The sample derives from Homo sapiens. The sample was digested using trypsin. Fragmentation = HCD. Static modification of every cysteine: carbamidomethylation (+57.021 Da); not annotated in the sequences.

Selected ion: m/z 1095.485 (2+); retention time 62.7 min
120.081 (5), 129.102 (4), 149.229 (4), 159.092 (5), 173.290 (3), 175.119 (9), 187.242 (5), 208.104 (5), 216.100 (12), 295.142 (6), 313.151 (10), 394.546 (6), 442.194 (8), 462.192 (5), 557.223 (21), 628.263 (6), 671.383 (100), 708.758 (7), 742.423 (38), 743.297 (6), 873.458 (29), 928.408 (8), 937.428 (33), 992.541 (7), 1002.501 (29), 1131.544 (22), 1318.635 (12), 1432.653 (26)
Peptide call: WEPSQEDWEEMAPLSQAR with an M+1 precursor
Probability correct: 90%
Modified residues: none
Calculated monoisotopic mass: 2187.9531 Da
Explained intensity: 86%
Backbone bonds with an ion: 9 of 17
From protein: Kelch-like protein 33 (KLHL33, A6NCF5)
Residues: 295-312
Protein's organism: Homo sapiens
Neutral mass: 2188.955 Da (M+1 peak)
Order not fixed by the main ion series: W1-E2, P3-Q5, D7-W8, P13-A17
Fragment ions: 159.092 = imm W, 175.119 = y1, 216.100 = SQ internal, 295.142 = PSQ-H2O internal, 313.151 = PSQ internal, 442.194 = EPSQ internal, 557.223 = PSQED internal, 628.263 = b5, 671.383 = y6, 742.423 = y7, 743.297 = PSQEDW internal, 873.458 = y8, 928.408 = y16-H2O++, 937.428 = y16++, 1002.501 = y9, 1131.544 = y10, 1432.653 = y12